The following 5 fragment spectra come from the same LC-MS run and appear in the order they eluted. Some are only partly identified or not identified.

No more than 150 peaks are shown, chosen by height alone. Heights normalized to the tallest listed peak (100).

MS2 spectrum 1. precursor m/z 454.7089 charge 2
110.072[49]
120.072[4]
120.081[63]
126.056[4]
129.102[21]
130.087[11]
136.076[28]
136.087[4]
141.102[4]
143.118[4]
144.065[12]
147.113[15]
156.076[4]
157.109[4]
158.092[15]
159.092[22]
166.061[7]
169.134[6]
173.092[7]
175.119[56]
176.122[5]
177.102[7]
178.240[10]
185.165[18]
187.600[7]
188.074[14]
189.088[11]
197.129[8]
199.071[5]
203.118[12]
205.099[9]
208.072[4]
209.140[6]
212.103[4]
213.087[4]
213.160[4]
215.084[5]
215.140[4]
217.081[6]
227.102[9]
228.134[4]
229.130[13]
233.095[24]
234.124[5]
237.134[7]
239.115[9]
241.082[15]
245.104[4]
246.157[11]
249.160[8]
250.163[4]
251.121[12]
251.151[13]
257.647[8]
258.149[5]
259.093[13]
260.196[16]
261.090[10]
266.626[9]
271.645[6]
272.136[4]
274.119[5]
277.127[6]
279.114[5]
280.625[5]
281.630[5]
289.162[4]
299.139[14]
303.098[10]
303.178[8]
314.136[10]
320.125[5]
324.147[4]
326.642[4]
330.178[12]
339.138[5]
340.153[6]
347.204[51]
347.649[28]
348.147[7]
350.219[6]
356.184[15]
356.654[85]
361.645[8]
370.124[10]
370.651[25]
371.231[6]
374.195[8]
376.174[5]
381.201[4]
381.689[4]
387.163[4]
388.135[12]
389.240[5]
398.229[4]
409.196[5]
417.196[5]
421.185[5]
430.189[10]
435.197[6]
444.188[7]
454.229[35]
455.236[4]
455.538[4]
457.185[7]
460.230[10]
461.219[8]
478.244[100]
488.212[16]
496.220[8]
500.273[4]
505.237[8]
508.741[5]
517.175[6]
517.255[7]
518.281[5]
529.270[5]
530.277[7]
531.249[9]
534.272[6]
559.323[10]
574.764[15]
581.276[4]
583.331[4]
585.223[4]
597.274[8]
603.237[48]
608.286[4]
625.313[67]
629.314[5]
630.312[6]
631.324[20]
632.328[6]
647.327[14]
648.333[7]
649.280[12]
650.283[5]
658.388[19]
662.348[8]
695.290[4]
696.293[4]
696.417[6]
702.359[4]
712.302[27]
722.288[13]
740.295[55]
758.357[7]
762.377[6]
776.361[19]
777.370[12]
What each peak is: a2 233.095, y1-H2O 129.102, y6 776.361, y2 260.196, y1 147.113, y5 647.327, y6 iso1 777.370, y1-NH3 130.087, b2 261.090, y5 iso1 648.333, y6-H2O 758.357, y5-H2O iso1 630.312, y3-H2O 371.231, y3 389.240, y5-H2O 629.314, y4 518.281, y4-H2O 500.273
Best match: MEEEELK as its M+1 isotope - favoured, 75% or something unlisted - outside chance, 25%
Observed mass: 907.403 Da (M+1 peak)

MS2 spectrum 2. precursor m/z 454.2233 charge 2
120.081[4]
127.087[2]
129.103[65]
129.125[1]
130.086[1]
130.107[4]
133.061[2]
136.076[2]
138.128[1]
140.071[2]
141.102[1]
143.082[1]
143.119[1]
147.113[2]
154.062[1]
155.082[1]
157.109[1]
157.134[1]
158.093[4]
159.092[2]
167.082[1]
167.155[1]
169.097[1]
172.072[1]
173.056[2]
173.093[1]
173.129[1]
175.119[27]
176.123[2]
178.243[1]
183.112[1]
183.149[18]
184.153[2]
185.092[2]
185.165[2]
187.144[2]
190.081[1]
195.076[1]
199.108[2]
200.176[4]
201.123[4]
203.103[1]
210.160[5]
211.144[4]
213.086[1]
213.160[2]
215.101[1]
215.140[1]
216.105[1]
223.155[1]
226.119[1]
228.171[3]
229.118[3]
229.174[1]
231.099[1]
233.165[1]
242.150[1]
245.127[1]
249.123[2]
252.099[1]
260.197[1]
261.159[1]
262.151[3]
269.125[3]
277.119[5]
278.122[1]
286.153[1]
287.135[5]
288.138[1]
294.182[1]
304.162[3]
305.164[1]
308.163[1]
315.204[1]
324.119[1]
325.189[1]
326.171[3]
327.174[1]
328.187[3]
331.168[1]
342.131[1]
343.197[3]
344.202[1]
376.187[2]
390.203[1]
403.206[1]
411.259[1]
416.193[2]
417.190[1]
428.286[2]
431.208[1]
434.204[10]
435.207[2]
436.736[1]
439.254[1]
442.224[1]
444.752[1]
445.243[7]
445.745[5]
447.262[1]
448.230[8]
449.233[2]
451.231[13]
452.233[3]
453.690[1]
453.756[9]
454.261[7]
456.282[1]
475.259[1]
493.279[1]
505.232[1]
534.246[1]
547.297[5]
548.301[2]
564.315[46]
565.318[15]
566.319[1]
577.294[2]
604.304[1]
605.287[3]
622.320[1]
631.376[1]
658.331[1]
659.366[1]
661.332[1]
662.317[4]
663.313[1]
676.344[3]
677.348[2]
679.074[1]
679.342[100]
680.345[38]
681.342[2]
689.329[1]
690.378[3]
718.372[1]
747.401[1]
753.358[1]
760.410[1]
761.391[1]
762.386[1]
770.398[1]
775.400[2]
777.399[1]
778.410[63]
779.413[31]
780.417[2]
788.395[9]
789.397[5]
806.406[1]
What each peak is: y1 175.119, y3 448.230, y4 547.297, y1-NH3 158.093, y2 262.151, y5 676.344, y3 iso1 449.233, imm W 159.092, y5 iso1 677.348, y4 iso1 548.301, y1 iso1 176.123, b2-H2O 213.086, b3-H2O 342.131, y5-H2O 658.331, a2 203.103, y2-NH3 245.127, y1-H2O 157.109, b2 231.099, y3-NH3 431.208
Best match: ETEVWSR as its M+1 isotope - probable, 90%
Mods: none
Matched intensity: 10%
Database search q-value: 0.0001
Observed mass: 906.432 Da (M+1 peak)

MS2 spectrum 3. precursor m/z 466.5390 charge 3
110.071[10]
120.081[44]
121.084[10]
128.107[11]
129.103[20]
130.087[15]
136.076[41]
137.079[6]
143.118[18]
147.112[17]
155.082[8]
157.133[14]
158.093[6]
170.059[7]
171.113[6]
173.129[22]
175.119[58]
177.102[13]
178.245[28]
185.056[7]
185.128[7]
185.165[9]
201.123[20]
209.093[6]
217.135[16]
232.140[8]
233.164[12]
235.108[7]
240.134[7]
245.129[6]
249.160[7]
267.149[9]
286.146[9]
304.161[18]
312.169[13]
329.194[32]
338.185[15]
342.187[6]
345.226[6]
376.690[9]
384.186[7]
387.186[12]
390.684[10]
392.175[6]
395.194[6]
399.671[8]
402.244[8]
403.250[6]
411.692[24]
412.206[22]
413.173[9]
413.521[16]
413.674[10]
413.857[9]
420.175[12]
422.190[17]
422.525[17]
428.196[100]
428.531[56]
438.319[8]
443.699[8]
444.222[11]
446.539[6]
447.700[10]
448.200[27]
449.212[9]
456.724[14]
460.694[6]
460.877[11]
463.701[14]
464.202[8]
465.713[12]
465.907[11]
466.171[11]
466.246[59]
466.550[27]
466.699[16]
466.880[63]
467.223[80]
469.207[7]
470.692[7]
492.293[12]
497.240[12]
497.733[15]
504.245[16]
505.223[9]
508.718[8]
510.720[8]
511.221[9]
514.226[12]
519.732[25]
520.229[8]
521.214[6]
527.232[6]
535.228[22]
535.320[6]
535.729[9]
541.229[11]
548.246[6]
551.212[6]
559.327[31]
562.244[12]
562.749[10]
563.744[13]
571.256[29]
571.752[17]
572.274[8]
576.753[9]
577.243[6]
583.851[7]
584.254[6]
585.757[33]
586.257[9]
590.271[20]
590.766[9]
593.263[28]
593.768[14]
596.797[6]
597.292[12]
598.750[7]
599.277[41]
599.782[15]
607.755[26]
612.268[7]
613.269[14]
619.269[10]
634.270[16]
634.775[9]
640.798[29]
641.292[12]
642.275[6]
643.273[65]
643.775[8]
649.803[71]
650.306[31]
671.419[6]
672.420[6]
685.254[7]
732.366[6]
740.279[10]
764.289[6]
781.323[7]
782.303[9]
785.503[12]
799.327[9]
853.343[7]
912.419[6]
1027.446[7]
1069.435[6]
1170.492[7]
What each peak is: y11+++ 428.196, y1 175.119, y11+++ iso1 428.531, imm F 120.081, y3 329.194, y10++ 593.263, y9++ 519.732, y10++ iso1 593.768, y3-NH3 312.169, imm F iso1 121.084, y9-NH3++ 511.221, y9++ iso1 520.229, y5 572.274, y9-H2O++ 510.720, y2 232.140, y8++ 469.207, y10-H2O++ 584.254, y8-NH3++ 460.694, y1-NH3 158.093
Best match: DPFTDVINEPGR plus a calcium ion in place of two protons (+37.947 Da), site not determined - uncertain, 40% or something unlisted - uncertain, 60%
Observed mass: 1396.595 Da

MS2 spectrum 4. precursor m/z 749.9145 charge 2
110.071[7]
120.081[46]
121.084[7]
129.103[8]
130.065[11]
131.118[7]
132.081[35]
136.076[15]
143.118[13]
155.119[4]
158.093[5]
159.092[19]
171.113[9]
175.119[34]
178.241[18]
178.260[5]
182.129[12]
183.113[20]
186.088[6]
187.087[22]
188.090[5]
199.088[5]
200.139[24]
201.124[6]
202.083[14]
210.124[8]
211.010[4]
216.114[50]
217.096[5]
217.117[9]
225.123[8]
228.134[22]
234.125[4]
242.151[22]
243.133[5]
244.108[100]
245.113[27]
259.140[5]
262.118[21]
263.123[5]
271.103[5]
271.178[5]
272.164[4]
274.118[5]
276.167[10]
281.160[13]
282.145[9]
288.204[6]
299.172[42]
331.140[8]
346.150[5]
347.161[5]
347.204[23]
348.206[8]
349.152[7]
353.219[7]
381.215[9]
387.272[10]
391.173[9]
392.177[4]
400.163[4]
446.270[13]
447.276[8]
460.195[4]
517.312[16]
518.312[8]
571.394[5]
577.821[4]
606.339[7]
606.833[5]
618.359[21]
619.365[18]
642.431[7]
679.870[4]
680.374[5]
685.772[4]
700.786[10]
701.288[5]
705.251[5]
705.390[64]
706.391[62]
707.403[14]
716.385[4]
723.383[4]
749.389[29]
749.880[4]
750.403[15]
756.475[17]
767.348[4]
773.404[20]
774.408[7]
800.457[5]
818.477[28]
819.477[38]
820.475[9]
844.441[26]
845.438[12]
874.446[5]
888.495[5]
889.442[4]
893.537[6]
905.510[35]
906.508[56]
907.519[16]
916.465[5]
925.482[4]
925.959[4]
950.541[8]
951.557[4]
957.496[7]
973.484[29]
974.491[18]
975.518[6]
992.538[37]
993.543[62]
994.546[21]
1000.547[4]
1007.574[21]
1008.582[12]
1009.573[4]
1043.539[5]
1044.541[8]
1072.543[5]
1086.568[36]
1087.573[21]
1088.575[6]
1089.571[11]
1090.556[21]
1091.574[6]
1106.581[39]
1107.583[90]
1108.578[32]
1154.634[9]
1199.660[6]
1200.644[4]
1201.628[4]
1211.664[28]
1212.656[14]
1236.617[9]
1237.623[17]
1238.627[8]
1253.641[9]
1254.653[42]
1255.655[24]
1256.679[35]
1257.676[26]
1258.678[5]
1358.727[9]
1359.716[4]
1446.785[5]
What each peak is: b3 299.172, y9 1086.568, y11 1256.679, y1 175.119, y8 973.484, y11 iso1 1257.676, y7 844.441, b2 242.151, y9 iso1 1087.573, y6 773.404, imm W 159.092, y8 iso1 974.491, b7-H2O 707.403, b3-H2O 281.160, y7 iso1 845.438, b3-NH3 282.145, b2-NH3 225.123, y6 iso1 774.408, y9 iso2 1088.575, y10 1199.660, y1-NH3 158.093, y11 iso2 1258.678, a3 271.178, y5 716.385
Best match: IQGLLEAGWQQVR as its M+1 isotope - secure, 99%
Mods: none
Matched intensity: 19%
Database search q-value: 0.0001
Observed mass: 1497.814 Da (M+1 peak)

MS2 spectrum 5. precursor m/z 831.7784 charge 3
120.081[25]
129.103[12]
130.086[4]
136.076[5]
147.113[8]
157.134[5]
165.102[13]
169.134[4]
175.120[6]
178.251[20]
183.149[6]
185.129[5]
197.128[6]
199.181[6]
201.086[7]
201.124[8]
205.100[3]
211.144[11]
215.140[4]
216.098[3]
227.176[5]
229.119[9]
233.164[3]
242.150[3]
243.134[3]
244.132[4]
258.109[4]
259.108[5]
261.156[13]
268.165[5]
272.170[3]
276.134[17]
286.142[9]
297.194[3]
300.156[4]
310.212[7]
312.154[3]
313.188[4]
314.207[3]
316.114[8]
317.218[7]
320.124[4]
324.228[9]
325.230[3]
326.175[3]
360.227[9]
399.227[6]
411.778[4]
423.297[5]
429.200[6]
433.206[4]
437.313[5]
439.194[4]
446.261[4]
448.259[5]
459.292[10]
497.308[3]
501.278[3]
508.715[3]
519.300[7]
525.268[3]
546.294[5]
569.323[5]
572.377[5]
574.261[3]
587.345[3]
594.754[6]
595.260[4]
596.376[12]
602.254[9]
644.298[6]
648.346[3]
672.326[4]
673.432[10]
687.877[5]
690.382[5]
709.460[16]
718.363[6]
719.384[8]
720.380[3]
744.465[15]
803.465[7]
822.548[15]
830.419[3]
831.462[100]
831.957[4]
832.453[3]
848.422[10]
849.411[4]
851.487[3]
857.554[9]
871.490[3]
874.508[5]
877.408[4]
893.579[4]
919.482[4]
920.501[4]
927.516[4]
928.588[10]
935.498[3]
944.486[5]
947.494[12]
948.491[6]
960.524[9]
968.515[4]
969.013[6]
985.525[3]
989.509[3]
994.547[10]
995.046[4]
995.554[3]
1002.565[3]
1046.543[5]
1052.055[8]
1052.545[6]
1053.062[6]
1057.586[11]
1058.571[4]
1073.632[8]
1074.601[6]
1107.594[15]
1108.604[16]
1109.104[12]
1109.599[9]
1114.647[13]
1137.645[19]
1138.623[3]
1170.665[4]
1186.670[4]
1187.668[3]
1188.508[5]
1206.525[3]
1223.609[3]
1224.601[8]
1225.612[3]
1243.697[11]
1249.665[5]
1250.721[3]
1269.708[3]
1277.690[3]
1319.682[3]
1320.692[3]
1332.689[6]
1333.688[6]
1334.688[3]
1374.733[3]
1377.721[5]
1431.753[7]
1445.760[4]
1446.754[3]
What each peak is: imm F 120.081, b2 276.134, y20++ 1108.604, y9 947.494, y20++ iso1 1109.104, y1-H2O 129.103, y8 848.422, y18++ 994.547, y20++ iso2 1109.599, y19++ 1052.055, y7 719.384, y1 147.113, y3 317.218, y5 519.300, b11 1332.689, internal VEAE 429.200, b11 iso1 1333.688, internal VVEA 399.227, y9 iso1 948.491, y4 448.259, b2-NH3 259.108, y10 1046.543, y1-NH3 130.086, y18++ iso1 995.046, b12 1445.760, b7 920.501, internal VEA 300.156, y6 648.346, b11 iso2 1334.688, y18++ iso2 995.554, b12 iso1 1446.754, y18-H2O++ 985.525
Best match: FQIDFIRPVTDLVVEAEAMGLK as its M+2 isotope - probable, 90%
Mods: none
Matched intensity: 23%
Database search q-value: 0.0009
Observed mass: 2492.313 Da (M+2 peak)

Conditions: The material is from Moorella thermoacetica ATCC 39073. Conditions of this sample: strain: ATCC 39073. Protease used: trypsin. Acquired on Orbitrap Fusion Lumos with HCD.